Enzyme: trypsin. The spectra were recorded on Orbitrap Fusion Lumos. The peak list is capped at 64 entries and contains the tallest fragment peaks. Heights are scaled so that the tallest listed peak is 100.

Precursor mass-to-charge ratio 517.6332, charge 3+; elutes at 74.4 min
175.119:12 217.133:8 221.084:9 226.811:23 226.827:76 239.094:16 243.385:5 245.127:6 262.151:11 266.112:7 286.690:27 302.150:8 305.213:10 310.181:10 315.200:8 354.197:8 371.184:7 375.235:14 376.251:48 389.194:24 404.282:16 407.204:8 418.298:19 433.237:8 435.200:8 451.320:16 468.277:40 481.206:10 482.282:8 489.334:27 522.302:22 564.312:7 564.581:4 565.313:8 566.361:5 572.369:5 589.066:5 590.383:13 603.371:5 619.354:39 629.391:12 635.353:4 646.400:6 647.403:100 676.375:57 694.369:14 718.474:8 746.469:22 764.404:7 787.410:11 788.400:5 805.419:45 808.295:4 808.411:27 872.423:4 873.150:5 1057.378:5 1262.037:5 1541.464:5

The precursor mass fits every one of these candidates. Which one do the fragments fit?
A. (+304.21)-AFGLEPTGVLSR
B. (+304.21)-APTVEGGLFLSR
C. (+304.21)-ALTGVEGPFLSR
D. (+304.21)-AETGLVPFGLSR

C fits best.

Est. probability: 99%
Identified fragments: [(175.119, "y1"), (245.127, "y2-NH3"), (262.151, "y2"), (302.150, "GPF internal"), (305.213, "cleaved tag"), (310.181, "y5++"), (375.235, "y3"), (376.251, "b1"), (489.334, "b2"), (522.302, "y4"), (572.369, "b3-H2O"), (590.383, "b3"), (619.354, "y5"), (629.391, "b4-H2O"), (647.403, "b4"), (676.375, "y6"), (718.474, "a5"), (746.469, "b5"), (787.410, "y7-H2O"), (805.419, "y7")]